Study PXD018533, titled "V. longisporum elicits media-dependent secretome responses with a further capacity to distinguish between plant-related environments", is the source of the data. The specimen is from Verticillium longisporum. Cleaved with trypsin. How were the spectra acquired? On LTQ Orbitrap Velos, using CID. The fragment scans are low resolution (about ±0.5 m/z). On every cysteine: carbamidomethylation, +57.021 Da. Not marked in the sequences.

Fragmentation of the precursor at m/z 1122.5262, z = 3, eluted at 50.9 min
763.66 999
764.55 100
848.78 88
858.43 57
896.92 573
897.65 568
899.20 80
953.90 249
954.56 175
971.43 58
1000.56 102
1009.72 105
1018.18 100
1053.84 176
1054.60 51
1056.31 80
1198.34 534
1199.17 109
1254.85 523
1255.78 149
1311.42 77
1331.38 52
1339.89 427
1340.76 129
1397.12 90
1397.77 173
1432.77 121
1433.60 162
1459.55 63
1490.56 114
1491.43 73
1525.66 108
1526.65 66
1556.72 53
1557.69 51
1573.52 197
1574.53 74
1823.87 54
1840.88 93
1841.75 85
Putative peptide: LSGEDADGLLCEAQNPGLPSEVITCGESKYR - secure
Modified residues: only the fixed ones
Molecular formula: C140H225N39O53S2
Calculated mass: 3364.5551 Da
Precursor mass error: +0.5 ppm
Bond coverage: 15 of 30
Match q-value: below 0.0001
Source protein: Effector protein PevD1 like (HYQ45_011649, A0A8I2ZDY5)
Species: Verticillium longisporum
Order taken from the database: L1-E4, C11-E12, G17-L18, P19-I23, C25-R31
Peak assignments: [(763.66, "y13²⁺"), (848.78, "y15²⁺"), (858.43, "b9"), (896.92, "y16²⁺"), (899.20, "y7"), (953.90, "y17²⁺"), (971.43, "b10"), (1000.56, "y8"), (1018.18, "y18²⁺"), (1053.84, "y19²⁺"), (1198.34, "y21²⁺"), (1254.85, "y22²⁺"), (1311.42, "y23²⁺"), (1339.89, "y24²⁺"), (1397.12, "y25²⁺"), (1432.77, "y26²⁺"), (1459.55, "b14"), (1490.56, "y27²⁺"), (1525.66, "y13"), (1526.65, "y13 13C"), (1556.72, "b15-NH3"), (1557.69, "b15-NH3 13C"), (1573.52, "b15"), (1574.53, "b15 13C"), (1823.87, "b18-NH3"), (1840.88, "b18"), (1841.75, "b18 13C")]